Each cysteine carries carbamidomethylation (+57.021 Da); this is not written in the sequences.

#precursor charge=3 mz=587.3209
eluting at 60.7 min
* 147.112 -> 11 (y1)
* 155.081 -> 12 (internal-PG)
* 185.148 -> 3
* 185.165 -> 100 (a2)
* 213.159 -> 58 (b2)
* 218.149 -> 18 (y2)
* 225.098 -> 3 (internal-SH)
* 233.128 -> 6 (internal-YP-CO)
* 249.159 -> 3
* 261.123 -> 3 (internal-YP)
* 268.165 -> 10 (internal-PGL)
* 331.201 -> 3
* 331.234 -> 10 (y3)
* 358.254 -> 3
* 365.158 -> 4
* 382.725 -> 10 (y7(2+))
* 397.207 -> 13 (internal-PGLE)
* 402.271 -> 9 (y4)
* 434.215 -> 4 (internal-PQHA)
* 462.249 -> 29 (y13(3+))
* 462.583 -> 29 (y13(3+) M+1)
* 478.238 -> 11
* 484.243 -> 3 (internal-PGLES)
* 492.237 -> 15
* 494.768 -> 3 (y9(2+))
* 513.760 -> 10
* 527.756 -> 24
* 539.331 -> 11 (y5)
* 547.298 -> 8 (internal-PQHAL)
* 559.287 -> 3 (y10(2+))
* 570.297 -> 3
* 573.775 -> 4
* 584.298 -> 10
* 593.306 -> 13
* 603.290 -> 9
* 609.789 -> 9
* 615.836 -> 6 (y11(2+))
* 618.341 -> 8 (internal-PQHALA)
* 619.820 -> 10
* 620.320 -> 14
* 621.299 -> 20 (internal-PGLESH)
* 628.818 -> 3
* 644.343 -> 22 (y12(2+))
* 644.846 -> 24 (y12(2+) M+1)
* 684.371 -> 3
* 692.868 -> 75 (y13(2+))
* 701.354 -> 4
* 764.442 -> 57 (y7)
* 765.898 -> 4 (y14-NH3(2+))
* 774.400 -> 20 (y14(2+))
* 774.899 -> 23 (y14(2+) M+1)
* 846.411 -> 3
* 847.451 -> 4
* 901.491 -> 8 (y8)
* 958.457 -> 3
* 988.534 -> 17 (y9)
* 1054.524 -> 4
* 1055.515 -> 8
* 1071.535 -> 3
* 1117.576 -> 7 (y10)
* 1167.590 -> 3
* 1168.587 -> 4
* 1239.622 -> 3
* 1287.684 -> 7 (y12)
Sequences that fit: {"VIYPGLESHPQHALAK": 0.99}
Elemental formula: C81H126N22O22
Theoretical neutral mass: 1758.9417 Da
Mass error: -0.5 ppm
Matched intensity: 77%
Bonds covered: 13 of 15
Measured neutral mass: 1758.941 Da

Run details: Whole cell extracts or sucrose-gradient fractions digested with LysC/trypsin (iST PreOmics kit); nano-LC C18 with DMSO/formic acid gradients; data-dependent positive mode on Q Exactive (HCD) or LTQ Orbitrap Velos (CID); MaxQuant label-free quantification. Conditions of this sample: organism: Bdellovibrio bacteriovorus; material: cells; extract: whole cell extract; method: Q Exactive, HCD, 120 min gradient. Protease used: trypsin. Fragmentation | HCD.